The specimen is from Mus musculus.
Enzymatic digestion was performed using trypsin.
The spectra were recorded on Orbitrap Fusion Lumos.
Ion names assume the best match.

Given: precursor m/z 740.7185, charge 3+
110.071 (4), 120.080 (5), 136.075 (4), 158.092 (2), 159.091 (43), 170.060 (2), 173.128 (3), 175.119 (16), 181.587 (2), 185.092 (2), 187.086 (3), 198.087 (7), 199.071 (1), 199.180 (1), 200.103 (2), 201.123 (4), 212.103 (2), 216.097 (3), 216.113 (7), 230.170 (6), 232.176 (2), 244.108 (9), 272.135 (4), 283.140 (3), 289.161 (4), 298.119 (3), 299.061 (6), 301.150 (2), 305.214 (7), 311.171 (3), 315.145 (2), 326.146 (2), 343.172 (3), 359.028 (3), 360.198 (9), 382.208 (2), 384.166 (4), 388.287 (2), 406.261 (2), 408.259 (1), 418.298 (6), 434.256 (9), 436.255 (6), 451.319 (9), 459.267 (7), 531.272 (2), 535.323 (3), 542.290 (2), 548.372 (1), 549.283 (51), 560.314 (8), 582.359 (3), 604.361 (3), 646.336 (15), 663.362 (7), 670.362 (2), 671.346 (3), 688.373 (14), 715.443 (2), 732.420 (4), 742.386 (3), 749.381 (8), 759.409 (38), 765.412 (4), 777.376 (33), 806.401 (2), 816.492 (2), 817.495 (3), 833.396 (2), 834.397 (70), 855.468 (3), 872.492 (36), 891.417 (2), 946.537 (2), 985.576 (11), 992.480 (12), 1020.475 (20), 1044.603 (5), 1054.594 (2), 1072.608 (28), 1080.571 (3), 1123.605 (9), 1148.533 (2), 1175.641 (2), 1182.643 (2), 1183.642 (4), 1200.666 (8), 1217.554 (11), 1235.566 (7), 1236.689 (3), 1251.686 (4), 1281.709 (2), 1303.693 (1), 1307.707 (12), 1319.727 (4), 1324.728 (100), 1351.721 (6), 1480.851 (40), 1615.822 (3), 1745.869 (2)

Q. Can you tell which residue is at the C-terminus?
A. Arginine (R).

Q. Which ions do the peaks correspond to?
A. 175.119 [y1], 289.161 [y2], 360.198 [y3], 459.267 [y4], 560.314 [y5], 688.373 [y6], 759.409 [y7], 872.492 [y8], 985.576 [y9], 1072.608 [y10], 1200.666 [y11], 434.256 [b1], 549.283 [b2], 646.336 [b3], 777.376 [b4], 834.397 [b5], 1020.475 [b6], 1148.533 [b7], 1235.566 [b8], 158.092 [y1-NH3], 272.135 [y2-NH3], 343.172 [y3-NH3], 670.362 [y6-H2O], 671.346 [y6-NH3], 742.386 [y7-NH3], 855.468 [y8-NH3], 1054.594 [y10-H2O], 1183.642 [y11-NH3], 531.272 [b2-H2O], 1217.554 [b8-H2O], 406.261 [a1], 749.381 [a4], 806.401 [a5], 992.480 [a6], 173.128 [internal-SL-CO], 198.087 [internal-QS-H2O], 200.103 [internal-AQ], 201.123 [internal-SL], 216.097 [internal-QS], 216.113 [internal-GW-CO], 244.108 [internal-GW], 283.140 [internal-AQT-H2O], 301.150 [internal-AQT], 315.145 [internal-WQ], 159.091 [immonium W], 305.214 [tag ion]

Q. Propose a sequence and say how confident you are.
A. [TMTpro]-EDPMGWQSLLAQTVANR (very strong)
Probably mixed in: [TMTpro]-MVETLSNLLR (2+), giving 535.323 [b2], 715.443 [y6], 765.412 [b4], 816.492 [y7], 1044.603 [y9]